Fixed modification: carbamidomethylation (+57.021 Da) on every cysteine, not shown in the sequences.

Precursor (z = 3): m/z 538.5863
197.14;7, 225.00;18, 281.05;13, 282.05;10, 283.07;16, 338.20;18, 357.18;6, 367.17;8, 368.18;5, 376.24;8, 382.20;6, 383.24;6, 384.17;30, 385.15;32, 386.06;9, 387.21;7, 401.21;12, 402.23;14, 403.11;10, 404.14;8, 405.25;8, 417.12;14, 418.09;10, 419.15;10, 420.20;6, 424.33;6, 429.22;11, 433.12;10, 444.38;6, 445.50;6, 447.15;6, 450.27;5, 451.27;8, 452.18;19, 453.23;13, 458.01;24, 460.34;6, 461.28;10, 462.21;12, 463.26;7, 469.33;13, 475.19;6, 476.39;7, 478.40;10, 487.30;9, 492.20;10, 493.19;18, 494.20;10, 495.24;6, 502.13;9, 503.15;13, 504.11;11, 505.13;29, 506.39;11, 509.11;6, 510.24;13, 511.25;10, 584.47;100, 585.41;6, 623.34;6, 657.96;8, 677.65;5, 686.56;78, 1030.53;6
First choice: EIGFDDGEKGLDYR
Est. probability: 98%
Calculated mass: 1612.7369 Da
Matched intensity: 35%
Bonds covered: 7 of 13
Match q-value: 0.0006
Precursor neutral mass: 1612.737 Da
Assignments: y10 2+ 584.47, y12 2+ 686.56, y12 3+ 458.01, y2 338.20, y8 2+ 469.33, b4-H2O 429.22, b9-H2O 2+ 487.30, y11 2+ 657.96, y6 2+ 376.24, b10-H2O 1030.53, y5 623.34, b4 447.15, y8-H2O 2+ 460.34

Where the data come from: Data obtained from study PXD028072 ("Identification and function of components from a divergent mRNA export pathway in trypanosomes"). Organism of origin: Trypanosoma cruzi Dm28c. The sample: strain: Dm28c; genotype: wild type. Protease: trypsin. The spectra were recorded on LTQ Orbitrap XL ETD. The fragment scans are low resolution (about ±0.5 m/z).